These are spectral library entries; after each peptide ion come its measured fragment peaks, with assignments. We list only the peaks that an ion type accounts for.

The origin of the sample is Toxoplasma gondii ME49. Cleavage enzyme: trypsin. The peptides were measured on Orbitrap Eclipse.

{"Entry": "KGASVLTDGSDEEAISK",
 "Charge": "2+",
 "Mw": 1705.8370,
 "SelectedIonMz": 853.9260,
 "peaks": [[1578.780,12,"y_16"],[1360.621,41,"b_14"],[1289.577,11,"b_13"],[1264.597,23,"y_12"],[1160.546,15,"b_12"],[1151.504,28,"y_11"],[1050.466,15,"y_10"],[1031.493,19,"b_11"],[935.450,13,"y_9"],[772.429,15,"b_8"],[754.417,10,"b_8-H2O"],[645.300,10,"b_13^2"],[556.352,12,"b_6"],[443.262,12,"b_5"],[418.266,14,"y_4"],[415.267,11,"a_5"],[389.132,12,"internal GSDE"],[347.227,15,"y_3"],[274.104,21,"internal TDG"],[260.088,16,"internal DGS"],[256.093,25,"internal TDG-H2O"],[240.134,10,"b_3-NH3"],[234.145,100,"y_2"],[216.135,14,"y_2-H2O"],[147.113,13,"y_1"],[130.086,7,"y_1-NH3"],[129.102,42,"y_1-H2O"]]}
Estimated confidence: high

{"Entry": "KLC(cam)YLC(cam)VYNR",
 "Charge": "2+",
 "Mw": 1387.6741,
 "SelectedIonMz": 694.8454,
 "peaks": [[1260.587,54,"y_9"],[1147.503,100,"y_8"],[987.471,40,"y_7"],[824.409,30,"y_6"],[711.325,30,"y_5"],[686.334,6,"precursor-NH3^2"],[685.839,3,"precursor-H2O^2"],[551.294,7,"y_4"],[452.226,7,"y_3"],[437.185,7,"internal LC(cam)Y"],[402.214,3,"b_3"],[384.205,2,"b_3-H2O"],[324.101,7,"internal C(cam)Y"],[296.105,4,"internal C(cam)Y-CO"],[274.122,5,"internal LC(cam)"],[272.138,2,"y_2-NH3"],[242.185,7,"b_2"],[225.160,3,"b_2-NH3"],[224.174,6,"b_2-H2O"],[175.118,7,"y_1"],[136.075,4,"Y immonium"],[101.107,3,"a_1"]]}
Estimated confidence: high

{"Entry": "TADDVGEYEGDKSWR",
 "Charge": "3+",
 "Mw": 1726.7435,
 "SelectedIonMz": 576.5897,
 "peaks": [[1226.547,69,"y_10"],[1040.479,56,"y_8"],[877.417,40,"y_7"],[813.858,33,"y_14^2"],[778.339,87,"y_13^2"],[748.373,56,"y_6"],[720.826,39,"y_12^2"],[663.312,54,"y_11^2"],[613.778,97,"y_10^2"],[520.746,28,"y_8^2"],[448.233,17,"y_3"],[374.691,10,"y_6^2"],[302.097,18,"internal ADD"],[288.118,13,"b_3"],[175.119,51,"y_1"],[173.092,46,"b_2"],[145.097,100,"a_2"],[136.076,19,"Y immonium"],[102.055,9,"E immonium"]]}
Estimated confidence: high